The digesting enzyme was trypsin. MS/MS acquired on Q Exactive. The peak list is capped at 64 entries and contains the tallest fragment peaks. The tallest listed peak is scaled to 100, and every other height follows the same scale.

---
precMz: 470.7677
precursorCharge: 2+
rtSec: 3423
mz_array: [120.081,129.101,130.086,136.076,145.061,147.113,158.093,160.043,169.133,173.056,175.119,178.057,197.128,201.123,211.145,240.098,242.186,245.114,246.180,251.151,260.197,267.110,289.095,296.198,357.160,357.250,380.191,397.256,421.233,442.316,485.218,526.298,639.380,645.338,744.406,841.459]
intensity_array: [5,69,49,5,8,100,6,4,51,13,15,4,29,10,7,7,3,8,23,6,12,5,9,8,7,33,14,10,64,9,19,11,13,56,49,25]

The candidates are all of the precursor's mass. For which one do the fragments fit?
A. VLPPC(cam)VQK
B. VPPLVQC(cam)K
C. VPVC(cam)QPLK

Best fit: C
Ion types: b and y; matched: 3 for A, 5 for B and 9 for C.

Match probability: 99%
Fragment annotation:
129.101 y1-18
130.086 y1-17
147.113 y1
169.133 a2
197.128 b2
211.145 internal PL
242.186 y2-18
260.197 y2
289.095 internal C(cam)Q
296.198 b3
357.160 internal PVC(cam)
357.250 y3
421.233 y7^2
485.218 internal PVC(cam)Q
645.338 y5
744.406 y6
841.459 y7